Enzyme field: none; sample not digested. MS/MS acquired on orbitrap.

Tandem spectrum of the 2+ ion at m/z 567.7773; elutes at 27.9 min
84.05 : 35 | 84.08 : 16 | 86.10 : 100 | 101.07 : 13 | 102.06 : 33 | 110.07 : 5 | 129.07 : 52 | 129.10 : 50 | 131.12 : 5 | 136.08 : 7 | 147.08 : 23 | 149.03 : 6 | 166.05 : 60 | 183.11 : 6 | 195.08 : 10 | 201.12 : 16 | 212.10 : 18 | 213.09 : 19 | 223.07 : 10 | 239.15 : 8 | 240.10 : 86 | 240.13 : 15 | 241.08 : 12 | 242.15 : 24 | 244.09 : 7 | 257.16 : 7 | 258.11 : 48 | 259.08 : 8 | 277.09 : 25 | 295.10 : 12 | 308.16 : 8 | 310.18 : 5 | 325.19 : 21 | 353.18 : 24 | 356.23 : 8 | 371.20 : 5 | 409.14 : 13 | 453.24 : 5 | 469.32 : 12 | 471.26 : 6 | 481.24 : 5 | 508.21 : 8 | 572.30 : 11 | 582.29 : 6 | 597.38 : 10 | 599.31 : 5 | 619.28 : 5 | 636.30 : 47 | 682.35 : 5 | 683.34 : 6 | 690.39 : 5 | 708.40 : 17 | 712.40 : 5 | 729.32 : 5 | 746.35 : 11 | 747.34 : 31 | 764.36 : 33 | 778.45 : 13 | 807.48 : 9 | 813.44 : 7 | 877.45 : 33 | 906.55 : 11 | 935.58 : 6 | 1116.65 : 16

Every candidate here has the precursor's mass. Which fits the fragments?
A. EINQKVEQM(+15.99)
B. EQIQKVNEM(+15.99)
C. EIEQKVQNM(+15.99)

EQIQKVNEM(+15.99), candidate B. Match counts for b and y ions: 2 for A, 9 for B and 1 for C.

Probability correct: 99%
Peak annotations: 86.10 (imm. L/I), 240.10 (b2-H2O), 166.05 (y1), 258.11 (b2), 636.30 (y5), 84.05 (imm. E-H2O), 877.45 (y7), 102.06 (a1), 764.36 (y6), 747.34 (y6-NH3), 277.09 (y2-H2O), 242.15 (int. QI), 353.18 (b3-H2O), 708.40 (b6-H2O), 84.08 (imm. K-NH3), 409.14 (y3), 101.07 (imm. Q), 469.32 (int. IQKV), 295.10 (y2), 241.08 (b2-NH3), 572.30 (y5-CH4SO), 746.35 (y6-H2O), 508.21 (y4), 356.23 (int. QKV), 244.09 (int. NE), 257.16 (int. QK), 471.26 (int. KVNE), 481.24 (b4-H2O), 619.28 (y5-NH3), 371.20 (b3)